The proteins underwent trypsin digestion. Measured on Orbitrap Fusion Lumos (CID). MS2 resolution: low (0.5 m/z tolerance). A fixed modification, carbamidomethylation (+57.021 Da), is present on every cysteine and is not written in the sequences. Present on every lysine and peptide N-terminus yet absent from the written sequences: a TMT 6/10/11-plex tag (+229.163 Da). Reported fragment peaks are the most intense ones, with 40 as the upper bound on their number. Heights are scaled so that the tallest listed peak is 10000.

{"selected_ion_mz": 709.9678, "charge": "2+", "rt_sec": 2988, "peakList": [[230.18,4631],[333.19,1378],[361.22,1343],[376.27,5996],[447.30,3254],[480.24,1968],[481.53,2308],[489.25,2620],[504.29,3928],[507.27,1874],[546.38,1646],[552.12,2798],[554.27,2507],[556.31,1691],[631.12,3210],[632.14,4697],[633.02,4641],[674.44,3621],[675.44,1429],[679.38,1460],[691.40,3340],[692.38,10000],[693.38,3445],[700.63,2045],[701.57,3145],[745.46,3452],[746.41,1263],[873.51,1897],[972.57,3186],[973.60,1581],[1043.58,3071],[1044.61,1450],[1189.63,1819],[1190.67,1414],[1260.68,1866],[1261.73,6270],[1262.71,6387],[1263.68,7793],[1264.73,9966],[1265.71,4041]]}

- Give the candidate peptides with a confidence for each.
  SKAQVAK (prob. 99%)

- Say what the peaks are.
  {"y1+": 376.27, "y4+ or b2+": 674.44, "y5+ or b3+": 745.46, "y2+": 447.30, "b5+": 972.57, "b6+": 1043.58, "y6++": 552.12, "b4+": 873.51, "y3+": 546.38, "b5+ isotope": 973.60, "b6+ isotope": 1044.61}

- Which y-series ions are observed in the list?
  y1, y2, y3 and y6.

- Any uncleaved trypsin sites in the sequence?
  Count: 1. Location: after K2.